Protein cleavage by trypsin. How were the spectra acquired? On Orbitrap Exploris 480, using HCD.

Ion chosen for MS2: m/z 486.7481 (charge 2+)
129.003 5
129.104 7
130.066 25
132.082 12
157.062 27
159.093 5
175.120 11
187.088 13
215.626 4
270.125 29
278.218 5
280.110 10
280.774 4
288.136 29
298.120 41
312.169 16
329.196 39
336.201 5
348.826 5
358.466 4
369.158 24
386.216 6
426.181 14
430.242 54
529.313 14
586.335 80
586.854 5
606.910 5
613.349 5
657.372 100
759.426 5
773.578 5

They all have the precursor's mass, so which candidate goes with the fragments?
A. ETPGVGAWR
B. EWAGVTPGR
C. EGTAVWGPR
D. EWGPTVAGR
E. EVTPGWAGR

Option: B; peptide: EWAGVTPGR.

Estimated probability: 99%
Fragment annotation:
  657.372 y7
  586.335 y6
  430.242 y4
  298.120 b2-H2O
  329.196 y3
  288.136 a2
  369.158 b3-H2O
  312.169 y3-NH3
  529.313 y5
  426.181 b4-H2O
  175.120 y1
  159.093 Imm-W
  215.626 y4++